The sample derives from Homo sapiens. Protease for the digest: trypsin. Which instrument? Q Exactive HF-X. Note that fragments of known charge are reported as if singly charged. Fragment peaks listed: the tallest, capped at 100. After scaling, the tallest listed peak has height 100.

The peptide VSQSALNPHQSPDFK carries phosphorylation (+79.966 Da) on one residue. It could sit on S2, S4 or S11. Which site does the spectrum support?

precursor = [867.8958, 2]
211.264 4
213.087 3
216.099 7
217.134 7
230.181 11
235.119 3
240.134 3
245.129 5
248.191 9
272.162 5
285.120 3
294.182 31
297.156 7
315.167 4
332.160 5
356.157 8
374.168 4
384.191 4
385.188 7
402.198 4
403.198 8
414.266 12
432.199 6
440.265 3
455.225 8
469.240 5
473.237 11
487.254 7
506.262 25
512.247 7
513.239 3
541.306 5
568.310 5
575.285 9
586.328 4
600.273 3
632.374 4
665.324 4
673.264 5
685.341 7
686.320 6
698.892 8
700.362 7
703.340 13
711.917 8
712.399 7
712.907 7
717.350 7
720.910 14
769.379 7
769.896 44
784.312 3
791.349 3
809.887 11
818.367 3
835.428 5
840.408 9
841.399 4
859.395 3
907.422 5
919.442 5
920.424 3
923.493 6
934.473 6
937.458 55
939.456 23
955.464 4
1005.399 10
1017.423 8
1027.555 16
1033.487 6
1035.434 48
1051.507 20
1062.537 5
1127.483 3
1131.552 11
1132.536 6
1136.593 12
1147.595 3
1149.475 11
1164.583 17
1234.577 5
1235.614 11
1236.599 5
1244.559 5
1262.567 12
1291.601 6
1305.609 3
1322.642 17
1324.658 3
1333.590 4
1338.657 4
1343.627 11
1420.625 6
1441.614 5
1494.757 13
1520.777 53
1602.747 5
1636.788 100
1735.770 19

Placement on S11 fits b5 at 473.237, y8 at 1035.434 and y10 at 1262.567; placement on S4 does not. The ions b5 at 473.237, y8 at 1035.434 and y10 at 1262.567 fit S11 and not S2. Localized to S11: VSQSALNPHQS(ph)PDFK.

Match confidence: firm
Fragment matches: y2 = 294.182; y4 = 506.262; y5 = 673.264; y8 = 1035.434; y9 = 1149.475; y10 = 1262.567; y11 = 1333.590; y12 = 1420.625; y14^2+ = 818.367; b3 = 315.167; b4 = 402.198; b5 = 473.237; b6 = 586.328; b7 = 700.362; b9 = 934.473; b10 = 1062.537; b13 = 1441.614; y5-H3PO4 = 575.285; y6-H3PO4 = 703.340; y7-H3PO4 = 840.408; y8-H3PO4 = 937.458; y8-H2O = 1017.423; y9-H3PO4 = 1051.507; y10-H3PO4 = 1164.583; y10-H2O = 1244.559; y11-H3PO4 = 1235.614; y12-H3PO4 = 1322.642; y14-H3PO4^2+ = 769.379; b3-H2O = 297.156; b4-H2O = 384.191; b5-H2O = 455.225; b6-H2O = 568.310; b11-H3PO4 = 1131.552; b13-H3PO4 = 1343.627; precursor-NH3^2+ = 859.395; internal PD = 213.087; internal SQ = 216.099; internal PH = 235.119; internal SAL = 272.162; internal SQSA = 374.168